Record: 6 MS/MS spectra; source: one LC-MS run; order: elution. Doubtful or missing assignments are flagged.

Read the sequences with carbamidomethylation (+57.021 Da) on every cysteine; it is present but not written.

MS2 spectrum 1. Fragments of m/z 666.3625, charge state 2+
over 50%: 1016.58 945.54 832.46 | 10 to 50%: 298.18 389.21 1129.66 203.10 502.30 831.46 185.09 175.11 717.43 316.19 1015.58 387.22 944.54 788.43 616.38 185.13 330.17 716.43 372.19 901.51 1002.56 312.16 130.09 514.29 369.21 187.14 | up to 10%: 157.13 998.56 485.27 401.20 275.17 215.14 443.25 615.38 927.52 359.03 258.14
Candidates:
- TDLTLGDLNTIR 0.90
Precursor error: +0.9 ppm
Explained intensity: 10%
Residues the ladder does not order: T1-L3, G6-D7, L8-R12
Assigned peaks: 312.16 (b3-H2O); 330.17 (b3); 616.38 (y5); 788.43 (y7); 901.51 (y8); 1002.56 (y9)
Another precursor seems to contribute: TTIAIDTILNQK (2+, m/z 665.88): 203.10 (b2); 275.17 (y2); 316.19 (b3); 387.22 (b4); 389.21 (y3); 502.30 (y4); 615.38 (y5); 716.43 (y6); 831.46 (y7); 944.54 (y8); 1015.58 (y9)

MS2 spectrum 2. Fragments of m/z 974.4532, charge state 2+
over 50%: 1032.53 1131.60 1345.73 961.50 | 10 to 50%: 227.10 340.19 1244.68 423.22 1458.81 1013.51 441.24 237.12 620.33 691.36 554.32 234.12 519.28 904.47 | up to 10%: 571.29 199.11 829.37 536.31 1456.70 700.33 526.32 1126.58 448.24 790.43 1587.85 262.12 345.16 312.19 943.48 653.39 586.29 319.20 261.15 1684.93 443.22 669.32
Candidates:
- NFTESNEIAIEEFYNK 0.90
Precursor error: +1.1 ppm
Explained intensity: 10%
Residues the ladder does not order: N1-F2, T3-E4, S5-E7, I8-I10, F13-Y14, N15-K16
Assigned peaks: 234.12 (a2); 261.15 (y2); 262.12 (b2); 345.16 (b3-H2O); 571.29 (y4); 700.33 (y5); 829.37 (y6); 1126.58 (y9); 1456.70 (y12)
Another precursor seems to contribute: TYPEITLVAGNVATAEATK (2+, m/z 975.02): 319.20 (y3); 448.24 (y4); 519.28 (y5); 620.33 (y6); 691.36 (y7); 790.43 (y8); 904.47 (y9); 961.50 (y10); 1032.53 (y11); 1131.60 (y12); 1244.68 (y13); 1345.73 (y14); 1458.81 (y15); 1587.85 (y16)

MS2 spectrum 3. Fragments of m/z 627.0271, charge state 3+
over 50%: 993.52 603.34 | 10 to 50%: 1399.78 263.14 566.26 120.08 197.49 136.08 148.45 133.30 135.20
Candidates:
- VPQNIDVVINLAGATLNK 0.60
- another sequence or form 0.40
Assigned peaks: 603.34 (y6)

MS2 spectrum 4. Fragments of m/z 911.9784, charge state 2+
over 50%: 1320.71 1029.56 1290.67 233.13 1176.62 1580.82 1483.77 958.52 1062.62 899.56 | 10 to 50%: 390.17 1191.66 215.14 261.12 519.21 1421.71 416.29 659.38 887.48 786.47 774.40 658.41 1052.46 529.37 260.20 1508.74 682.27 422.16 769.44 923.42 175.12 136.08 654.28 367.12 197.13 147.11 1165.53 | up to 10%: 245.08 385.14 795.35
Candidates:
- EIPYEEYLQEIGVLK 0.99
Precursor error: +1.2 ppm
Explained intensity: 60%
Residues the ladder does not order: E1-I2, G12-V13
Assigned peaks: 136.08 (imm(Y)); 147.11 (y1); 215.14 (a2); 233.13 (internal-PY-CO); 260.20 (y2); 261.12 (internal-PY); 390.17 (internal-PYE); 416.29 (y4); 422.16 (internal-YEE); 519.21 (internal-PYEE); 529.37 (y5); 658.41 (y6); 682.27 (internal-PYEEY); 769.44 (y7-NH3); 786.47 (y7); 899.56 (y8); 1062.62 (y9); 1165.53 (b9); 1191.66 (y10); 1320.71 (y11); 1483.77 (y12); 1580.82 (y13)
Another precursor seems to contribute: EDASMNFAAIDELLER (2+, m/z 912.43): 175.12 (y1); 245.08 (b2); 659.38 (y5); 774.40 (y6); 887.48 (y7); 958.52 (y8); 1029.56 (y9); 1176.62 (y10); 1290.67 (y11); 1421.71 (y12); 1508.74 (y13)

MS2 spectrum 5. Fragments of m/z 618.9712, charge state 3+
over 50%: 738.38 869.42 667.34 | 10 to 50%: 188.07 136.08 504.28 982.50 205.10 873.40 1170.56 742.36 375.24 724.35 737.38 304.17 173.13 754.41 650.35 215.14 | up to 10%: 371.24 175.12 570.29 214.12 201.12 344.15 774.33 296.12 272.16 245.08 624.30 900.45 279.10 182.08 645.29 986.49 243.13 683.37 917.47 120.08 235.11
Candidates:
- ELVDEVGMLMAYEVTR 0.99
Precursor error: +0.8 ppm
Explained intensity: 72%
Residues the ladder does not order: E1-L2, V3-V6, V14-T15
Assigned peaks: 136.08 (imm(Y)); 173.13 (internal-VT-CO); 175.12 (y1); 201.12 (internal-VT); 215.14 (a2); 235.11 (internal-AY); 243.13 (b2); 245.08 (internal-DE); 344.15 (internal-VDE); 375.24 (y3); 504.28 (y4); 667.34 (y5); 724.35 (b7-H2O); 738.38 (y6); 742.36 (b7); 869.42 (y7); 873.40 (b8); 982.50 (y8); 986.49 (b9); 1170.56 (y10)

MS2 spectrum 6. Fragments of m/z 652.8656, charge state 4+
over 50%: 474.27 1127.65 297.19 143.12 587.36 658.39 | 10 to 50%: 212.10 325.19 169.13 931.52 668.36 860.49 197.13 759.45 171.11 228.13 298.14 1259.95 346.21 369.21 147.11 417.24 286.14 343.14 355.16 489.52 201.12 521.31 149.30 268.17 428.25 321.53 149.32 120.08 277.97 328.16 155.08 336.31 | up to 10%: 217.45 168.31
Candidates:
- GIDSLLSIVQMPGGIPVATTAIGAAGAK 0.65
- GLDSLLSIVQMPGGIPVATTAIGAAGAK 0.25
These differ only by I and L, which have the same mass.
Assigned peaks for the leading candidate: 143.12 (a2); 147.11 (y1); 155.08 (internal-PG); 169.13 (internal-PV-CO); 171.11 (b2); 197.13 (internal-PV); 201.12 (y2-NH3); 212.10 (internal-PGG); 228.13 (internal-VQ); 268.17 (internal-GIP); 286.14 (b3); 325.19 (internal-PGGI); 346.21 (y4); 355.16 (b4-H2O); 369.21 (internal-PVAT); 417.24 (y5); 474.27 (y6); 521.31 (internal-PGGIPV); 587.36 (y7); 658.39 (y8); 668.36 (b7-H2O); 759.45 (y9); 860.49 (y10); 931.52 (y11); 1127.65 (y13)

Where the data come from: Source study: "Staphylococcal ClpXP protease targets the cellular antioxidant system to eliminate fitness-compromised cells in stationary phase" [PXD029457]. Species sampled: Staphylococcus aureus. Protein cleavage by trypsin. Instrument for these spectra: Orbitrap Fusion Lumos.